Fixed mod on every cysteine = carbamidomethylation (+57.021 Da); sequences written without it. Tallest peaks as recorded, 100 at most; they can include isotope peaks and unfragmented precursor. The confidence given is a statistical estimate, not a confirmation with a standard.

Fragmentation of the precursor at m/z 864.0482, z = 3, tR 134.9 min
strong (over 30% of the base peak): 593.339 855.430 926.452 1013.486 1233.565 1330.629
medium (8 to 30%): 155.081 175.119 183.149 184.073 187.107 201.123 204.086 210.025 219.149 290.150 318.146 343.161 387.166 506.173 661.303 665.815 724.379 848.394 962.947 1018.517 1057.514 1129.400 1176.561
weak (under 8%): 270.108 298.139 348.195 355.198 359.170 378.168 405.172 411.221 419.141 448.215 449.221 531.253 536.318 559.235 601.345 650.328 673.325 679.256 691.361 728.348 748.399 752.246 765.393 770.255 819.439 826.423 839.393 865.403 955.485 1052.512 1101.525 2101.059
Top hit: QCFSSCYVDLPGYSAMMGTLFR - 99%
Chemical formula: C113H168N28O34S4; Calculated mass: 2589.1161 Da; Error: +2.6 ppm; Matched intensity: 54%; Cleavages seen: 11 of 21; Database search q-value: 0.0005
Peak identities: 175.119: y1 +R | 536.318: y4 +TLF | 593.339: y5 +G | 724.379: y6 +M | 855.430: y7 +M | 926.452: y8 +A | 1013.486: y9 +S | 1176.561: y10 +Y | 1233.565: y11 +G | 1330.629: y12 +P | 665.815: y12++ | 770.255: b6 | 419.141: b3-NH3 | 506.173: b4-NH3 | 752.246: b6-H2O | 1129.400: b9-H2O | 155.081: internal-PG | 318.146: internal-PGY | 378.168: internal-YVD

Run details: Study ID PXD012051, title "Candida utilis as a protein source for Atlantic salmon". The sample was prepared from Salmo salar. Sample details: material: blood plasma. Enzyme: trypsin. Instrument: Q Exactive.